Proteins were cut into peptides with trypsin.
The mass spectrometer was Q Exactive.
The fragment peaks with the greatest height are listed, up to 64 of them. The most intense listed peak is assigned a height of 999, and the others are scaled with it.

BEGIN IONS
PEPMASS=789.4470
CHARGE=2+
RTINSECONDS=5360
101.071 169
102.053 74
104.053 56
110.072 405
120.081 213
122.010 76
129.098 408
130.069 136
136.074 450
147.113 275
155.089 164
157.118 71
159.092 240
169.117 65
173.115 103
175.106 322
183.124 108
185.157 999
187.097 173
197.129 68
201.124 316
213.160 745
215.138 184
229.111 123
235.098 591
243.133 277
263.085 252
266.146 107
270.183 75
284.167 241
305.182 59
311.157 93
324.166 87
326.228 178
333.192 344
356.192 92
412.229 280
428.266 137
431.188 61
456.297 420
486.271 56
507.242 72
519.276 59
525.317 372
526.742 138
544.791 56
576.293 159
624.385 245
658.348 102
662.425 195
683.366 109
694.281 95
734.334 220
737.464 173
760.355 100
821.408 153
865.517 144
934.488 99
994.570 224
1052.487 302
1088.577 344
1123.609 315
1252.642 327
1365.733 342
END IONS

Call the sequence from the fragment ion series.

Converting the precursor at m/z 789.4470 (2+) to neutral mass gives 1576.879 Da.

y-ion series, C-terminus onward, starting at 19.018 (water plus a proton):
y1 147.113: +128.095 = K
y2 284.167: +137.054 = H
y 412.229: +128.062 = a gap (could be Q, or A + G, in either order)
y 525.317: +113.088 = L/I
y 624.385: +99.068 = V
y 737.464: +113.079 = L/I
y 865.517: +128.053 = Q
y 994.570: +129.053 = E
y 1123.609: +129.039 = E
y 1252.642: +129.033 = E
y 1365.733: +113.091 = L/I
End of the y ladder to MH+: 212.15 = a gap (could be L/I + V, in either order)

That gives <212.15>LEEEQLVL<128.062>HK; these steps do not settle the rest. Mass does not tell L from I, so L stands for either.

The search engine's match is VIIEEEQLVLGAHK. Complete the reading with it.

The gap of 212.15 is VI, calculated 212.152.
The gap of 128.062 is GA, calculated 128.059.
Total: 1576.882 Da calculated, 1576.879 Da from the precursor.

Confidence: 0.99
Interpreted peaks: 101.071 Q immonium, 110.072 H immonium, 147.113 y(1), 213.160 b(2), 270.183 internal VLG, 284.167 y(2), 412.229 y(4), 525.317 y(5), 624.385 y(6), 683.366 y(12)++, 737.464 y(7), 865.517 y(8), 994.570 y(9), 1123.609 y(10), 1252.642 y(11), 1365.733 y(12)